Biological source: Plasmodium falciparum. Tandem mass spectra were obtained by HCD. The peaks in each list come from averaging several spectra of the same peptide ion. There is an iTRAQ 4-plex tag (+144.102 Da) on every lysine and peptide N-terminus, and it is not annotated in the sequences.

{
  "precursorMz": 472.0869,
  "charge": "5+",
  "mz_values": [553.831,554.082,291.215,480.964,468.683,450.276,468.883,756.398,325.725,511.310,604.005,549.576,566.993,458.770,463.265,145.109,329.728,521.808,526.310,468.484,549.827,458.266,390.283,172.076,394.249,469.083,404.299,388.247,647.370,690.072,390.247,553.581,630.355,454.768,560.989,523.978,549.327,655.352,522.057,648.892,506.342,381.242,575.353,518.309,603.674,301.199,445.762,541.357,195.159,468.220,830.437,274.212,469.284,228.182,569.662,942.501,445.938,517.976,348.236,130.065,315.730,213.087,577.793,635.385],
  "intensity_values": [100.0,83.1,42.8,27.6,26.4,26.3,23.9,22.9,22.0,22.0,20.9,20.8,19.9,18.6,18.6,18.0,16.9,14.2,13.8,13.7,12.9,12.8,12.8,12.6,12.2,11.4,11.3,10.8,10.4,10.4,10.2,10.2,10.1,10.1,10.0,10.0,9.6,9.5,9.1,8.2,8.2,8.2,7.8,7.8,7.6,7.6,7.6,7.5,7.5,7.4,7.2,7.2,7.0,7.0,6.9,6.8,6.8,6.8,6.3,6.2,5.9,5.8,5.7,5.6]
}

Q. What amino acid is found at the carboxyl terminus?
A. K, lysine.

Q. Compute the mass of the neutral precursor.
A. In daltons, 2355.398, from (m/z − 1.00728) × 5.

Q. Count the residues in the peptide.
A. Its length is 13 residues.

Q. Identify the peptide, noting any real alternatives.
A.
1. KLQEEFKLEESKK	99%

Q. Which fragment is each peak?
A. y1 (291.215), y8 3+ (480.964), parent-NH3 5+ (468.683), parent-NH3 5+ isotope (468.883), y3 2+ (325.725), y6 2+ (511.310), y10 3+ (566.993), b5 2+ (458.770), whole tag (145.109), b3 2+ (329.728), parent-H2O 5+ (468.484), b4 2+ (394.249), parent-NH3 5+ 2nd isotope (469.083), y12 3+ (647.370), y4 2+ (390.247), y5 2+ (454.768), y9 3+ (523.978), y4-H2O 2+ (381.242), y5-H2O 2+ (445.762), parent-NH3 5+ 3rd isotope (469.284), b10 3+ (569.662), b7 3+ (445.938)